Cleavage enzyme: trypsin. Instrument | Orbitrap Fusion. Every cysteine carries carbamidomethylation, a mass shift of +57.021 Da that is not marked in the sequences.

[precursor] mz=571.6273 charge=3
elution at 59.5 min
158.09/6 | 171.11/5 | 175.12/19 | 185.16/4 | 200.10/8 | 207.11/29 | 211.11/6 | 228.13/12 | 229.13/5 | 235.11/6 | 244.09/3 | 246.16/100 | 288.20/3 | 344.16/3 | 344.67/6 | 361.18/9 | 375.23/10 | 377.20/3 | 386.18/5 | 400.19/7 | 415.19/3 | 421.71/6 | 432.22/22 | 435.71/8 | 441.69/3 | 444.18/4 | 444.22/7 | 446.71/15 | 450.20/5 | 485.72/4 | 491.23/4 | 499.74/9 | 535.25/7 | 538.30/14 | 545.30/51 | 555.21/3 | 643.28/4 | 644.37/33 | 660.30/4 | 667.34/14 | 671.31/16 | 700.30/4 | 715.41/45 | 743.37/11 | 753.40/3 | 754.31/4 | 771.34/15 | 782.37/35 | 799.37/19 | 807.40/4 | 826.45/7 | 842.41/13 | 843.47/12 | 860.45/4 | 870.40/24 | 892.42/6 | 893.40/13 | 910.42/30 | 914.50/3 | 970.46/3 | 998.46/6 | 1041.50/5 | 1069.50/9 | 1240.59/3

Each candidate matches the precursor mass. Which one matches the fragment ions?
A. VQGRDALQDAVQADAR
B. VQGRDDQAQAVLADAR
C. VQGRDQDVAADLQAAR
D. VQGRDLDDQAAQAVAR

Answer: B
Matched b and y ions per candidate: 7 for A, 21 for B, 8 for C and 5 for D.

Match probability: 0.99
Assigned peaks: y(1)-NH3 (158.09) | AV internal (171.11) | y(1) (175.12) | QA internal (200.10) | b(2)-NH3 (211.11) | b(2) (228.13) | y(2)-NH3 (229.13) | DQ internal (244.09) | y(2) (246.16) | y(3)-NH3 (344.16) | y(3) (361.18) | b(7)++ (400.19) | y(4)-NH3 (415.19) | y(4) (432.22) | b(8)++ (435.71) | b(9)-NH3++ (491.23) | b(9)++ (499.74) | b(10)++ (535.25) | y(5) (545.30) | y(6) (644.37) | b(6) (671.31) | y(7) (715.41) | y(14)++ (743.37) | b(7) (799.37) | y(15)++ (807.40) | y(8)-NH3 (826.45) | a(8) (842.41) | y(8) (843.47) | b(8) (870.40) | y(9) (914.50) | a(9) (970.46) | b(9) (998.46) | a(10) (1041.50) | b(10) (1069.50)